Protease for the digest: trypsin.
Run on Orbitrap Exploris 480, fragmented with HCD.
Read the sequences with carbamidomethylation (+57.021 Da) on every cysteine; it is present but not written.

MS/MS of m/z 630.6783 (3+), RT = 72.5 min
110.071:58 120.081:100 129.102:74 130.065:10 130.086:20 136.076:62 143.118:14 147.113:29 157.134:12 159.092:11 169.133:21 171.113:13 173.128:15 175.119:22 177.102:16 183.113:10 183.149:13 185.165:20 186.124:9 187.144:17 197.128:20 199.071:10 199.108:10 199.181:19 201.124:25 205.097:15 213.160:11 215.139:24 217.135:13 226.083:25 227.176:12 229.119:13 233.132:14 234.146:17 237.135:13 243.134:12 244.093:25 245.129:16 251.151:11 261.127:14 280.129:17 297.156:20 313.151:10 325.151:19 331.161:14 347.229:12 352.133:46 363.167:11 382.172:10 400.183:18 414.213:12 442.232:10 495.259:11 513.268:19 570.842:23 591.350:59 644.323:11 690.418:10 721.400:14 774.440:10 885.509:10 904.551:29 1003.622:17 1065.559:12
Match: ENVMYIHVTLVPFLSK - firm
PTMs: none | Error: +0.5 ppm | Share of listed intensity explained: 47% | Bonds covered: 10 of 15 | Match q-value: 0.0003 | Observed mass: 1889.013 Da
Marked peaks:
* 120.081 = imm. F
* 129.102 = y_1-H2O
* 136.076 = imm. Y
* 591.350 = y_5
* 110.071 = imm. H
* 147.113 = y_1
* 904.551 = y_8
* 244.093 = b_2
* 226.083 = b_2-H2O
* 570.842 = y_10++
* 130.086 = y_1-NH3
* 325.151 = b_3-H2O
* 234.146 = y_2
* 1003.622 = y_9
* 414.213 = int(YIH)
* 347.229 = y_3
* 690.418 = y_6
* 774.440 = y_13++